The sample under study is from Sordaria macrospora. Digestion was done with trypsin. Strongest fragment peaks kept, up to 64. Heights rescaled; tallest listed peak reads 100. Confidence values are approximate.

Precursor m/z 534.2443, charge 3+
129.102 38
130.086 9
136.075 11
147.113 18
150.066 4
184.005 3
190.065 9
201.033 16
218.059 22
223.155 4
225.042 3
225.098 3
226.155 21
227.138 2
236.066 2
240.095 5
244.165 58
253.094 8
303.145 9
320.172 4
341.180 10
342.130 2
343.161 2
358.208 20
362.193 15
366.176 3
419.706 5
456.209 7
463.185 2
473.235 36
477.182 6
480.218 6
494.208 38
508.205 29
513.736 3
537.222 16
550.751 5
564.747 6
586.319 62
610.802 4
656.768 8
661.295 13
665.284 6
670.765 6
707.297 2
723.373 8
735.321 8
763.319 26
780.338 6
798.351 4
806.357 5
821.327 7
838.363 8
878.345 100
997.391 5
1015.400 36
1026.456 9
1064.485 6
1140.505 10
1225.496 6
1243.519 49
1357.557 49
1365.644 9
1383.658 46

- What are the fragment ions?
  878.345 [b7] | 586.319 [y5] | 244.165 [y2] | 1243.519 [b10] | 1357.557 [b11] | 1383.658 [y11] | 129.102 [y1-H2O] | 473.235 [y4] | 1015.400 [b8] | 508.205 [b8^2] | 763.319 [b6] | 218.059 [b2] | 226.155 [y2-H2O] | 358.208 [y3] | 147.113 [y1] | 537.222 [b4] | 362.193 [y6^2] | 136.075 [immonium Y] | 341.180 [y3-NH3] | 1365.644 [y11-H2O] | 190.065 [a2] | 130.086 [y1-NH3] | 723.373 [y6] | 253.094 [DH internal] | 735.321 [a6] | 456.209 [y4-NH3] | 1225.496 [b10-H2O] | 480.218 [HIDN internal] | 564.747 [b9^2] | 670.765 [b11-NH3^2] | 419.706 [y7^2] | 997.391 [b8-H2O] | 320.172 [YR internal] | 610.802 [y10^2] | 225.098 [DH-CO internal] | 366.176 [DHI internal] | 342.130 [PED internal] | 707.297 [PEDHID internal] | 343.161 [IDN internal] | 227.138 [y2-NH3]

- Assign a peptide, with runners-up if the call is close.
  GC(cam)YRPEDHIDNPK 0.99